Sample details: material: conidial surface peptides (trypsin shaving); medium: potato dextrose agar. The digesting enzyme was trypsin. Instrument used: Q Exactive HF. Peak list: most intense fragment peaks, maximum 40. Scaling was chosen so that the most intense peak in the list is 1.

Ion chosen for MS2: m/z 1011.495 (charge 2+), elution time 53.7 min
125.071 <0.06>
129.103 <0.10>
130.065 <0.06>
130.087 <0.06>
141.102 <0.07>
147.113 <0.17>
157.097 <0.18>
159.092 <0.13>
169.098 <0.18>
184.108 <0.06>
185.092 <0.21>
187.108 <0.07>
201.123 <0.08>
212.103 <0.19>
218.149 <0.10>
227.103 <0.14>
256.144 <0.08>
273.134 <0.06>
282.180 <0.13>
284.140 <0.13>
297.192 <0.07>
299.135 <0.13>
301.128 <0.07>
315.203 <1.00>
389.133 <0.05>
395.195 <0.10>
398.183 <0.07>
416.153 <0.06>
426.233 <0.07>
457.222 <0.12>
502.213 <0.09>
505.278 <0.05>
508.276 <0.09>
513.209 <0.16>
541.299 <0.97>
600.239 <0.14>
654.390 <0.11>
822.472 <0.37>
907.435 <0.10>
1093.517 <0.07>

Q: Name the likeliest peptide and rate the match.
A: SPNWDVDSDALPAIPEPAK, 99%

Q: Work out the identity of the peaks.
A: 315.203 y3, 541.299 y5, 822.472 y8, 185.092 b2, 212.103 int. PN, 169.098 int. PA, 157.097 a2, 147.113 y1, 513.209 int. PNWD, 600.239 b5, 227.103 int. PE, 159.092 imm W, 299.135 b3, 282.180 int. ALP, 654.390 y6, 129.103 y1-H2O, 395.195 int. PEPA, 218.149 y2, 508.276 int. PAIPE, 201.123 y2-NH3, 297.192 y3-H2O, 141.102 int. PA-CO, 301.128 int. NW, 426.233 y4-H2O, 398.183 int. PNW, 184.108 int. PN-CO, 130.087 y1-NH3, 273.134 int. NW-CO, 389.133 int. DSDA

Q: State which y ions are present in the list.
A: y1, y2, y3, y5, y6 and y8.

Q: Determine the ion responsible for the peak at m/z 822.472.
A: Ion: y8. m/z: 822.472. Corresponds to the last 8 residues (PAIPEPAK), charge 1+.

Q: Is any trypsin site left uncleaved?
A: Zero.

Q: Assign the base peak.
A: What appears at m/z 315.203 is y3, namely the last 3 residues (PAK), charge 1+.